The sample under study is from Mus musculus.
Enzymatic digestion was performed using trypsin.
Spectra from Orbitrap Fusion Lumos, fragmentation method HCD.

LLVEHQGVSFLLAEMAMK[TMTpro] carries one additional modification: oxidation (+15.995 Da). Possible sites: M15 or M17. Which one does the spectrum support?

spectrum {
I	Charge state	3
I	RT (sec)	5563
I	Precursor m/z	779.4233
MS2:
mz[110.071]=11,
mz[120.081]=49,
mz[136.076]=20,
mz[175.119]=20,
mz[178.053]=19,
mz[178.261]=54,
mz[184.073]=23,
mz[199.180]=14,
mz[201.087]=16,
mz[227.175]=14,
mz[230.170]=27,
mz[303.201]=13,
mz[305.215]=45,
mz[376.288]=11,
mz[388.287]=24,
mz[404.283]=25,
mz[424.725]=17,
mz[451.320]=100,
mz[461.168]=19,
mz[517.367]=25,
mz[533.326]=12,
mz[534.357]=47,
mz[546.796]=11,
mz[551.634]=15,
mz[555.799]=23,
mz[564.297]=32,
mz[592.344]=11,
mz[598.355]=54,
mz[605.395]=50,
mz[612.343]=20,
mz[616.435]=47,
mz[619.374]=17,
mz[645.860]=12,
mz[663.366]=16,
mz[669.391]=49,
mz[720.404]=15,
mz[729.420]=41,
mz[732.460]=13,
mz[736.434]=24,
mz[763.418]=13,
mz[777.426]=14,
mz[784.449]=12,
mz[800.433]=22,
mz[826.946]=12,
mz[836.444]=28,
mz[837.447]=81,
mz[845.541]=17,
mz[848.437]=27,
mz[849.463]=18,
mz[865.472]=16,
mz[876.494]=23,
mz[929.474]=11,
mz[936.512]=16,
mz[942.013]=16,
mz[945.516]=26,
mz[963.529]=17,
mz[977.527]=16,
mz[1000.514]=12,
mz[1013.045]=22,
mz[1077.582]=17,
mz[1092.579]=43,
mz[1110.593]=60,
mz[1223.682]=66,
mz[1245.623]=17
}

Looking at y2 at 598.355 and y3 at 669.391, the match is with M17, not with M15. Result: site M17, LLVEHQGVSFLLAEMAM[Oxidation]K[TMTpro].

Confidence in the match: 0.90
Identified fragments: immonium H = 110.071, immonium F = 120.081, a2 = 199.180, b2 = 227.175, whole tag = 305.215, y1 = 451.320, y2-64 = 534.357, b10-18^2 = 546.796, b10^2 = 555.799, b5 = 592.344, y2 = 598.355, y3-64 = 605.395, b11^2 = 612.343, y3 = 669.391, b6 = 720.404, y4-64 = 736.434, b7 = 777.426, y4 = 800.433, y5-64 = 865.472, b8 = 876.494, y5 = 929.474, y6-64 = 936.512, b9-18 = 945.516, b9 = 963.529, y6 = 1000.514, b10-18 = 1092.579, b10 = 1110.593, b11 = 1223.682